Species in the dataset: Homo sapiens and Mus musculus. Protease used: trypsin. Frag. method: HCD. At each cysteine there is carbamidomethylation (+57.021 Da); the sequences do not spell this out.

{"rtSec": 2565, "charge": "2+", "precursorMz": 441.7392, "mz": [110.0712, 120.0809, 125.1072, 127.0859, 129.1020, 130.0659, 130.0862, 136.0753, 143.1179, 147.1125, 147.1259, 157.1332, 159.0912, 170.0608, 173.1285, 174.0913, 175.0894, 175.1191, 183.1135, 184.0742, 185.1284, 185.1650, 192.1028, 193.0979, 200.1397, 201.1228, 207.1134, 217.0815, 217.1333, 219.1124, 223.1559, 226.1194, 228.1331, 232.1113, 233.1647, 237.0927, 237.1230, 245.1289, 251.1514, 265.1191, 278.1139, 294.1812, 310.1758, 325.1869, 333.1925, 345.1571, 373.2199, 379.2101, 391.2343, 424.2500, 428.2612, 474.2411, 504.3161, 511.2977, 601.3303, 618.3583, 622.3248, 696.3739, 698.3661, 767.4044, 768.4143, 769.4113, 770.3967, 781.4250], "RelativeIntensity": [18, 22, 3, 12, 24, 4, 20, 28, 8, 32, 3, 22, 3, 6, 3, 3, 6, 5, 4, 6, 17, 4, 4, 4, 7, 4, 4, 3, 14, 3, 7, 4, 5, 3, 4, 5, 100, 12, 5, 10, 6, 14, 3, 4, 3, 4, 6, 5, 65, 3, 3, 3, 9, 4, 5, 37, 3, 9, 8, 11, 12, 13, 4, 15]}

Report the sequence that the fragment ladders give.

The precursor appears at m/z 441.7392 with charge 2+; its neutral mass is 881.464 Da.

y ladder (C-terminus first), start = water + proton (19.018):
y1 147.1125: +128.0947 = K
y2 294.1812: +147.0687 = F
y3 391.2343: +97.0531 = P
y4 504.3161: +113.0818 = L/I
y5 618.3583: +114.0422 = N
y6 781.4250: +163.0667 = Y
From the last y ion to the whole peptide (MH+): 101.05 = T

Peptide match TYNLPFK; calc. mass 881.465 Da. The ladders do not distinguish L from I.

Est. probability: 99%
Annotation: 120.08 = imm. F, 129.10 = y1-H2O, 130.09 = y1-NH3, 136.08 = imm. Y, 147.11 = y1, 200.14 = internal NL-CO, 217.13 = internal PF-CO, 228.13 = internal NL, 237.12 = a2, 245.13 = internal PF, 265.12 = b2, 278.11 = internal YN, 294.18 = y2, 325.19 = internal NLP, 391.23 = y3, 474.24 = b4-H2O, 504.32 = y4, 601.33 = y5-NH3, 618.36 = y5, 781.43 = y6